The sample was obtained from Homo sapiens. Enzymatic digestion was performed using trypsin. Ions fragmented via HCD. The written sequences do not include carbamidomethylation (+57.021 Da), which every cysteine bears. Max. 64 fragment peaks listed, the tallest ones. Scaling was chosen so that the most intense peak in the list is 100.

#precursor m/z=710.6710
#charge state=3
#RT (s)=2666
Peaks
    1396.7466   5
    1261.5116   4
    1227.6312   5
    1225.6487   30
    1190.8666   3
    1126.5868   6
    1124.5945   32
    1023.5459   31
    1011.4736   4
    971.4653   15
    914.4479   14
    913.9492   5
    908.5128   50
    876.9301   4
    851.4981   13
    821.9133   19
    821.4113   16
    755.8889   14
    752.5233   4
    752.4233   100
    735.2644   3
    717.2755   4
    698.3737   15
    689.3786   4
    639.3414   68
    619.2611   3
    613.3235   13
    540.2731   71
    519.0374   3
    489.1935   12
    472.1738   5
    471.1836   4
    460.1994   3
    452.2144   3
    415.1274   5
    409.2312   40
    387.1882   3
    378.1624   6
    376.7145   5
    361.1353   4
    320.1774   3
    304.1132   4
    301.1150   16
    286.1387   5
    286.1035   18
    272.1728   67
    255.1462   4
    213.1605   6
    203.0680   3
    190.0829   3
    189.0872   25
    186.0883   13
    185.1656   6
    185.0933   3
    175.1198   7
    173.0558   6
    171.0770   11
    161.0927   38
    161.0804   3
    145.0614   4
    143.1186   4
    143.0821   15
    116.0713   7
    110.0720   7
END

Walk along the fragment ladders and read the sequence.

Precursor m/z 710.6710 at 3+ works out to 2128.991 Da neutral mass.

y ladder as read from the C-terminus, with water plus a proton (19.018) as the base:
y1 175.1198: +156.1020 = R
y2 272.1728: +97.0530 = P
y3 409.2312: +137.0584 = H
y4 540.2731: +131.0419 = M
y5 639.3414: +99.0683 = V
y6 752.4233: +113.0819 = L/I
y7 851.4981: +99.0748 = V
y8 908.5128: +57.0147 = G
y9 1023.5459: +115.0331 = tentatively D
y10 1124.5945: +101.0486 = T
y11 1225.6487: +101.0542 = T
Step from the final y ion to the whole peptide (MH+): 904.35 = a gap that this step does not resolve

Reading from the N-terminal end, the b series starts at a proton (1.007):
b2 189.0872: +188.0799 = a gap (could be G + M, or S + T, in either order)
b3 304.1132: +115.0260 = D
b4 361.1353: +57.0221 = G
b5 489.1935: +128.0582 = Q
b7 735.2644: +246.0709 = a gap (could be D + M, in either order)

Between the cleavages of b 735.2644 and y 1225.6487, by the precursor mass: 170.09 = a gap (could be A + V, or G + L/I, in either order)

These steps get as far as {188.0799}DGQ{246.0709}{170.09}TT{115.0331}GVLVMHPR, leaving the gaps open. L = Leu or Ile.

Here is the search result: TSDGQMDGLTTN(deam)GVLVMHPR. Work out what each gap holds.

188.0799 Da is TS, whose residues add up to 188.080.
246.0709 Da is MD, whose residues add up to 246.067.
170.09 Da is GL, whose residues add up to 170.106.
115.0331 Da is N(deam), whose residues add up to 115.027.
Its calculated mass is 2128.988 Da, and the precursor gives 2128.991.

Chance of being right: 0.99
Labelled peaks: y_1 175.1198 | y_2 272.1728 | y_3 409.2312 | y_4 540.2731 | y_5 639.3414 | y_5 2+ 320.1774 | y_6 752.4233 | y_6 2+ 376.7145 | y_7 851.4981 | y_8 908.5128 | y_9 1023.5459 | y_10 1124.5945 | y_11 1225.6487 | y_11 2+ 613.3235 | y_13 2+ 698.3737 | y_14 2+ 755.8889 | y_15 2+ 821.4113 | y_17 2+ 913.9492 | y_18 2+ 971.4653 | b_2 189.0872 | b_3 304.1132 | b_4 361.1353 | b_5 489.1935 | b_7 735.2644 | y_2-NH3 255.1462 | y_13-H2O 2+ 689.3786 | y_16-NH3 2+ 876.9301 | b_2-H2O 171.0770 | b_3-H2O 286.1035 | b_5-H2O 471.1836 | b_5-NH3 472.1738 | b_13-H2O 1261.5116 | a_2 161.0927 | internal-DG-CO 145.0614 | internal-DG 173.0558 | internal-VL-CO 185.1656 | internal-GQ 186.0883 | internal-SD 203.0680 | internal-VL 213.1605 | internal-DGL 286.1387 | internal-DGQ 301.1150 | internal-DGLT 387.1882 | H immonium 110.0720 | y_15 2+ isotope 821.9133